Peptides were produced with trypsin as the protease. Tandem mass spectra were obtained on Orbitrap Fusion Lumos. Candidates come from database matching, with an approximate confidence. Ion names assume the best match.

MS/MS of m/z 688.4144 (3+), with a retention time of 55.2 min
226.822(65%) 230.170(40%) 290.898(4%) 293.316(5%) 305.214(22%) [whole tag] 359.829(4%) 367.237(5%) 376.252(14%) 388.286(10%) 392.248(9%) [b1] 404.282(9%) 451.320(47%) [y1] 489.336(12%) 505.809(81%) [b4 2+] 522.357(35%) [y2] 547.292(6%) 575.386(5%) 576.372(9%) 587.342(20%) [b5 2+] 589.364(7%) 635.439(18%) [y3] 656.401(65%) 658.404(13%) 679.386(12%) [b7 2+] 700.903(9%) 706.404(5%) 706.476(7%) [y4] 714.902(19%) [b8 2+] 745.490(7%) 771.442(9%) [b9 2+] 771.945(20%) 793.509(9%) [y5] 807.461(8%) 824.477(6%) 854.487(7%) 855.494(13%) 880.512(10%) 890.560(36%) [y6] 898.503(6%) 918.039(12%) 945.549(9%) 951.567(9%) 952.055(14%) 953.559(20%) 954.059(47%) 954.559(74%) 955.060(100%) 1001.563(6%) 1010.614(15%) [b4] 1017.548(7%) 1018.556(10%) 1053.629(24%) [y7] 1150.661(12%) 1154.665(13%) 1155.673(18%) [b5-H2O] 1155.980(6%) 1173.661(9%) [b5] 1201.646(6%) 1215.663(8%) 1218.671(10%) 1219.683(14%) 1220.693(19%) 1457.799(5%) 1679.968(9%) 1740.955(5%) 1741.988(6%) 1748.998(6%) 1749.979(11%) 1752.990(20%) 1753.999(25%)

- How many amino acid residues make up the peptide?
  It has 11 residues.

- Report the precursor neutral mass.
  Neutral mass: 2062.221 Da; formula: (m/z − 1.00728) × 3.

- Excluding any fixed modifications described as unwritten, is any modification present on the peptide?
  Yes, namely a TMTpro tag on the N-terminus, a TMTpro tag on K3 and a TMTpro tag on K11.

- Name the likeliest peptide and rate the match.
  (tmtpro)-SAK(tmtpro)DYPSALAK(tmtpro)
Estimated confidence: 99%

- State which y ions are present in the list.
  y1, y2, y3, y4, y5, y6 and y7.

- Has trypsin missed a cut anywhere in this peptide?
  Missed after K3; count 1.

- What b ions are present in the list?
  b1, b4, b5, b7, b8 and b9.